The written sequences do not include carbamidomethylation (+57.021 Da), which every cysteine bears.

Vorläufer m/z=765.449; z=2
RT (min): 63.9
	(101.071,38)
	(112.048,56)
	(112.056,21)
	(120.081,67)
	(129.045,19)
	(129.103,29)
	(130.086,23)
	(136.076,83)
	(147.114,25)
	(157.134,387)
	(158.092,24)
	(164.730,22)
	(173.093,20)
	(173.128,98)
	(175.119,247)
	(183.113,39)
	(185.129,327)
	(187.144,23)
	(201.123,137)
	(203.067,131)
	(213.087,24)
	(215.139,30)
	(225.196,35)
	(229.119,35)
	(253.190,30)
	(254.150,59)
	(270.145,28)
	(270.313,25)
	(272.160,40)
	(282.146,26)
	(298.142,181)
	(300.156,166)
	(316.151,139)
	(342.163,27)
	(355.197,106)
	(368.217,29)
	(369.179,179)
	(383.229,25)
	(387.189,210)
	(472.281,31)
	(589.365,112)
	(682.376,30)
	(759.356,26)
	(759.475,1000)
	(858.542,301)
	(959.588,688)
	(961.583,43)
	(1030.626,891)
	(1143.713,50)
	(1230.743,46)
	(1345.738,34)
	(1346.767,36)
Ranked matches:
1. ALDSLATVGLTTLVR - 99%
Modified residues: none
Calculated monoisotopic mass: 1528.8825 Da
Share of listed intensity explained: 85%
Cleavages seen: 9 of 14
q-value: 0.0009
Protein: HEAT repeat domain-containing protein (TPE_2203, S5ZPW6)
Residues: 75-89
Neutral mass: 1528.883 Da
Ions assigned:
m/z 175.119: y1+
m/z 589.365: y5+
m/z 759.475: y7+
m/z 858.542: y8+
m/z 959.588: y9+
m/z 1030.626: y10+
m/z 1143.713: y11+
m/z 1230.743: y12+
m/z 185.129: b2+
m/z 300.156: b3+
m/z 387.189: b4+
m/z 158.092: y1-NH3+
m/z 282.146: b3-H2O+
m/z 369.179: b4-H2O+
m/z 157.134: a2+
m/z 272.160: a3+
m/z 173.093: internal AT
m/z 173.128: internal SL-CO
m/z 183.113: internal SL-H2O
m/z 187.144: internal LT-CO
m/z 201.123: internal SL
m/z 203.067: internal DS
m/z 215.139: internal LT
m/z 229.119: internal LD
m/z 298.142: internal LDS-H2O
m/z 316.151: internal LDS

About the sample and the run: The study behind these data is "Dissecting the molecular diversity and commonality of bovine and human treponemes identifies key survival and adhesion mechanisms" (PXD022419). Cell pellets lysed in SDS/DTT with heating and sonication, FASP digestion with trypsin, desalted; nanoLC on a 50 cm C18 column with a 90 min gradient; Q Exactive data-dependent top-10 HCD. The sample: organism: Treponema pedis; material: cell pellet. Digestion: trypsin. Spectra were acquired on Q Exactive.